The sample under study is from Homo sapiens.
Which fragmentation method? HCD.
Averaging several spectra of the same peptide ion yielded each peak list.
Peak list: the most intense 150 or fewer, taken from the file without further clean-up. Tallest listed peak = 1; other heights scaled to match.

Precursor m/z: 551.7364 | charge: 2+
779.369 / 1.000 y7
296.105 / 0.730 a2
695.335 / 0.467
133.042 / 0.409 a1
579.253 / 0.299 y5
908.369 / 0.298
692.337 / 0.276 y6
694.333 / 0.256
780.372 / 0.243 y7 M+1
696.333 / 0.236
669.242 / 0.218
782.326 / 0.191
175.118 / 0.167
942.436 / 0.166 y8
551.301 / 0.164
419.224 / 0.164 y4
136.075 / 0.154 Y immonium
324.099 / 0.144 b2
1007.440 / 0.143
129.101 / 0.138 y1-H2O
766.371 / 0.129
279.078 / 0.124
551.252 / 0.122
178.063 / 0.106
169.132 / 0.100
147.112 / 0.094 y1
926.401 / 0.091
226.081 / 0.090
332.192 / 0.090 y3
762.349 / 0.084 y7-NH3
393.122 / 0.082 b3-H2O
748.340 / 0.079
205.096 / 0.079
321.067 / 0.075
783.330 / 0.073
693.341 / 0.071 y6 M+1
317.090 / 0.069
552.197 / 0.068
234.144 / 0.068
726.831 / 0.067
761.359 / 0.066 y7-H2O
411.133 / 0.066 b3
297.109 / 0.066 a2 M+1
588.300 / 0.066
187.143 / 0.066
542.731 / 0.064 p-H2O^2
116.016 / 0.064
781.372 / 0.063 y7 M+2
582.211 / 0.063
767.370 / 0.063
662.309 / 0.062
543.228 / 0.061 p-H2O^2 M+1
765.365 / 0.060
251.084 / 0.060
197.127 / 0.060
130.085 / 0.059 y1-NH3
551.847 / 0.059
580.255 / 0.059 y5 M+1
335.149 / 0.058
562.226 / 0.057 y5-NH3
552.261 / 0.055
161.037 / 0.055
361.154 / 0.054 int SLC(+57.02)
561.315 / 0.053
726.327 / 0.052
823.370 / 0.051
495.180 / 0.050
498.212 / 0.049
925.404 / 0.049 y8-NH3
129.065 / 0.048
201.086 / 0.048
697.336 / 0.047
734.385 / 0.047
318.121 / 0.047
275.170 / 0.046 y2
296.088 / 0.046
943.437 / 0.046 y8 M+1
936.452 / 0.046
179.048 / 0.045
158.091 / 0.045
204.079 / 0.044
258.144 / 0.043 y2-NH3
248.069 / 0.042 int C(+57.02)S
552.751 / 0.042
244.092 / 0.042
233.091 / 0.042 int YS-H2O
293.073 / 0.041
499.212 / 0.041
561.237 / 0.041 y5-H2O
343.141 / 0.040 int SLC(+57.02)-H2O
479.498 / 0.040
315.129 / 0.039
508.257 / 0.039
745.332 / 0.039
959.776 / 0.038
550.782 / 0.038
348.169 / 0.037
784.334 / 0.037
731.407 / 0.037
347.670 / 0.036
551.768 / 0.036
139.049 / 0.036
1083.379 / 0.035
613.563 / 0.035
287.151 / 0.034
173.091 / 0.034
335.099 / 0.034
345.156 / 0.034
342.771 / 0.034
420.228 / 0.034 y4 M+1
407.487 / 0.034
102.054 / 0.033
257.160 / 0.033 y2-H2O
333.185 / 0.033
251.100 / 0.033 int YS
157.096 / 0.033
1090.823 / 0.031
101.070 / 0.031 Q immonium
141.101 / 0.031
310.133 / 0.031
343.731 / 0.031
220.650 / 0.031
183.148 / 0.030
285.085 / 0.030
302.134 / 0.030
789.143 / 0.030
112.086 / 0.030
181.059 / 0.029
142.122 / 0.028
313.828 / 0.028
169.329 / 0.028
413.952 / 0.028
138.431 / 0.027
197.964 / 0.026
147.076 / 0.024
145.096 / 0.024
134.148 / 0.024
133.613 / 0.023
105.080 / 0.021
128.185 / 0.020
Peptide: C(+57.02)YSLC(+57.02)SGQK (prob. 0.99)
PTMs: carbamidomethylation on C1 and carbamidomethylation on C5 | Elemental formula: C44H71N13O16S2 | Backbone bonds with an ion: 8 of 8 | Order taken from the database: none